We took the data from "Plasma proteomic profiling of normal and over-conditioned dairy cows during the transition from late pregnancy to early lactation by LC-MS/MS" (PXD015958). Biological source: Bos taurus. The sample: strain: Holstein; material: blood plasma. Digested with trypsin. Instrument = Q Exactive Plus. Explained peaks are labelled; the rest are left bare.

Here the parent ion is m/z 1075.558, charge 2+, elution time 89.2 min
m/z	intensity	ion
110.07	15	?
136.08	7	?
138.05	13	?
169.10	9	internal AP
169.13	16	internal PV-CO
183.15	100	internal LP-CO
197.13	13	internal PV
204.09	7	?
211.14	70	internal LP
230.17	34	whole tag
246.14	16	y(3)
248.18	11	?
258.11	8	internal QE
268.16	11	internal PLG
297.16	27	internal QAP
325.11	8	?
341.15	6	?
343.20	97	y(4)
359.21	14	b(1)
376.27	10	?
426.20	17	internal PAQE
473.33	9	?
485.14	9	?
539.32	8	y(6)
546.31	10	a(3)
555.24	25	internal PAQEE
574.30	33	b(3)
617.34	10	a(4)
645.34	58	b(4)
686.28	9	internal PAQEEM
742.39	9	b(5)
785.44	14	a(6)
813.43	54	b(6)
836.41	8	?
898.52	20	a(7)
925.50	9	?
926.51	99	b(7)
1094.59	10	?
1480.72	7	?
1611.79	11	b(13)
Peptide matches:
  [TMT6plex]-ESQAPALPAQEEMPVPLGG (confidence 0.99)
Modifications: a TMT 6/10/11-plex tag on the N-terminus; Elemental formula: C91[13C]4H153N22[15N]O31S; Explained intensity: 86%; Bond coverage: 9 of 18; Species: Bos taurus